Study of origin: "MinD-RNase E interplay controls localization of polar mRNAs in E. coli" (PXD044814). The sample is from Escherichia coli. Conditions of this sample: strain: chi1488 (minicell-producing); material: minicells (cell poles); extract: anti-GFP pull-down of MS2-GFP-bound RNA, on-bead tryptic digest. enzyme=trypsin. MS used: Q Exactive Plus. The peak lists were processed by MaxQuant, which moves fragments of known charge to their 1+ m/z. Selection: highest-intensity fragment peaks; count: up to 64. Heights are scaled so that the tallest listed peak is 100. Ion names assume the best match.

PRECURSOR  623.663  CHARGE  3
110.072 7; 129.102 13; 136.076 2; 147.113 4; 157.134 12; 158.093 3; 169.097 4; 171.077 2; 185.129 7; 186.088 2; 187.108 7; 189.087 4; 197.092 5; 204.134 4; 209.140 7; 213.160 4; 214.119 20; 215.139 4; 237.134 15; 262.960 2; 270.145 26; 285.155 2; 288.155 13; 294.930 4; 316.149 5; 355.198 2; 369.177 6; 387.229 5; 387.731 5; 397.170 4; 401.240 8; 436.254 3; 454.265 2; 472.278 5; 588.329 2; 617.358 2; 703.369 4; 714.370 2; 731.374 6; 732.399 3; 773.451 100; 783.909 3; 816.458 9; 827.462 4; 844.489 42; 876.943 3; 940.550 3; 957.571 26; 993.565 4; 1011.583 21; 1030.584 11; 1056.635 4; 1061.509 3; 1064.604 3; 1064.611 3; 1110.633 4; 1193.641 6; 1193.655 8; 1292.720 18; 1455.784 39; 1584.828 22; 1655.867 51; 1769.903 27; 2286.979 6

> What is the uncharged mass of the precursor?
Subtract 1.00728 from the m/z and multiply the result by 3: 1867.967 Da.

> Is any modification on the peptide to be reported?
Modifications to report: none.

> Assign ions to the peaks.
129.102 → y1-H2O
136.076 → Y immonium
147.113 → y1
187.108 → y2-NH3
197.092 → b2-NH3
204.134 → y2
214.119 → b2
285.155 → b3
397.170 → b4-NH3
588.329 → y11-H2O²⁺
617.358 → y6
783.909 → y14-H2O²⁺
876.943 → y16-NH3²⁺
993.565 → y9
1064.611 → y10
1193.655 → y11
1292.720 → y12
1455.784 → y13
1584.828 → y14
1655.867 → y15
1769.903 → y16

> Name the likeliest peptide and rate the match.
VNAEYVEAFTKGEVKGK
P(correct): 0.99

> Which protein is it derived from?
ATP synthase subunit alpha (atpA, P0ABB2), residues 304 to 320.

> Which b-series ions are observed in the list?
b2 and b3.